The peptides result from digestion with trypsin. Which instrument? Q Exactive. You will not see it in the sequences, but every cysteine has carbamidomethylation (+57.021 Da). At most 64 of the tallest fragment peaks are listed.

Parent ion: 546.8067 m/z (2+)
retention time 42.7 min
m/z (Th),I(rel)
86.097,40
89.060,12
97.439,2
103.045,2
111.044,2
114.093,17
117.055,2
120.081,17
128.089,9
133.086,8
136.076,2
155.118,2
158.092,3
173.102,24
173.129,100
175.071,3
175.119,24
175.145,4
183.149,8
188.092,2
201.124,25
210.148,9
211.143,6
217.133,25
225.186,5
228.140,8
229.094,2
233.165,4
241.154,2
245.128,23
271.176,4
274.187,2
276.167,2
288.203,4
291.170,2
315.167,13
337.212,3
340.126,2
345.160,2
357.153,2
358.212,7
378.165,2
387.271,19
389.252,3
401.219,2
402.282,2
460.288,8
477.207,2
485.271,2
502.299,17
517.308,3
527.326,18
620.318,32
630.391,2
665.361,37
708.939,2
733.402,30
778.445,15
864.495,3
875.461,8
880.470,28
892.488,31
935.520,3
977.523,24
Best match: SLNLYDVLR - very high
Formula: C49H81N13O15
Calculated mass: 1091.5975 Da
Precursor error: +1.2 ppm
Matched intensity: 47%
Backbone bonds with an ion: 7 of 8
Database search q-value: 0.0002
Ion assignments:
86.097  L/I immonium
136.076  Y immonium
158.092  y(1)-NH3
173.129  a(2)
175.119  y(1)
201.124  b(2)
271.176  y(2)-NH3
288.203  y(2)
315.167  b(3)
378.165  internal YDV
387.271  y(3)
485.271  y(4)-NH3
502.299  y(4)
665.361  y(5)
778.445  y(6)
875.461  y(7)-NH3
892.488  y(7)
Further peaks fit a co-eluting peptide: SLNNQFASFIDKVR (3+), giving y(2) 274.187, y(3) 402.282, y(4) 517.308, y(5) 630.391, y(7) 864.495